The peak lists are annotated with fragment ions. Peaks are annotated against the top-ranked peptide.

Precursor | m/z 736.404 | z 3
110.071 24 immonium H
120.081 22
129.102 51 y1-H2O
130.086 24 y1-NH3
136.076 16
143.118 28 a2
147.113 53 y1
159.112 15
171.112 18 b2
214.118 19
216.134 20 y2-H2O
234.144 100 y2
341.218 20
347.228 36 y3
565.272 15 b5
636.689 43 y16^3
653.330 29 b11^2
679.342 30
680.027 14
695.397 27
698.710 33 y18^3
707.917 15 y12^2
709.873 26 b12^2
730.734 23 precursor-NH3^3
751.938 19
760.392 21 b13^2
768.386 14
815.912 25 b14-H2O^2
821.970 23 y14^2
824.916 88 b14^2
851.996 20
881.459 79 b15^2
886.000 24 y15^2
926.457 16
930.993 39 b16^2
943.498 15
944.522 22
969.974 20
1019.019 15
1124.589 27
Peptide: IGEHQVEDRQLITELVISK
Posterior probability: 99%
Modifications: none
Calculated mass: 2206.1957 Da
Share of listed intensity explained: 72%
Bond coverage: 14 of 18
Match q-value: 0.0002
From protein: Synapsin-2 (SYN2, Q92777)
Protein positions: 395-413
Organism: Homo sapiens
Measured neutral mass: 2206.190 Da
Specificity: one end was not made by the enzyme
Residues whose order the peaks leave open: V6-E7, D8-L11

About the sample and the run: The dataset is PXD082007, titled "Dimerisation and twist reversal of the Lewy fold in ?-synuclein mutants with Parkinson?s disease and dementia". This one is from Homo sapiens. Peptides were generated by digestion with trypsin. The technique used to fragment the peptides was HCD.